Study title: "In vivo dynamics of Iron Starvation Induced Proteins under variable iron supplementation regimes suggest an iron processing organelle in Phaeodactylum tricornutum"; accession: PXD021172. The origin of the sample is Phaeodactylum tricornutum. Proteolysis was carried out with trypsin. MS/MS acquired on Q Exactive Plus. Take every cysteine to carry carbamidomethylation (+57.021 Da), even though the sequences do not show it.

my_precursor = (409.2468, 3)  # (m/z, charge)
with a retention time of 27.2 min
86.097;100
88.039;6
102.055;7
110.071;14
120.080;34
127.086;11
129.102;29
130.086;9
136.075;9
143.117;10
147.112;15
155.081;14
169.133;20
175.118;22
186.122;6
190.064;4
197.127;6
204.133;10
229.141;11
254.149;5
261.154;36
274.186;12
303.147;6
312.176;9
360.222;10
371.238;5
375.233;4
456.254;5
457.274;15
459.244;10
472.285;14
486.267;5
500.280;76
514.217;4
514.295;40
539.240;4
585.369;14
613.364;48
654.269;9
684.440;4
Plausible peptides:
#1 RLTEIVGPVGGK: high
Chemical formula: C54H96N16O16
Calculated mass: 1224.7190 Da
Error: -0.4 ppm
Cleavages seen: 9 of 11
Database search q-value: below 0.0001
Species: Phaeodactylum tricornutum
Residues whose order the peaks leave open: R1-T3
Labelled peaks: 86.097 = L/I immonium, 102.055 = E immonium, 127.086 = b2-NH3^2, 129.102 = y1-H2O, 130.086 = y1-NH3, 147.112 = y1, 155.081 = internal GP, 169.133 = internal PV-CO, 186.122 = b3^2, 197.127 = internal PV, 204.133 = y2, 229.141 = y5^2, 254.149 = internal VGP, 261.154 = y3, 360.222 = y4, 371.238 = b3, 457.274 = y5, 472.285 = a4, 500.280 = b4, 514.295 = y6, 585.369 = a5, 613.364 = b5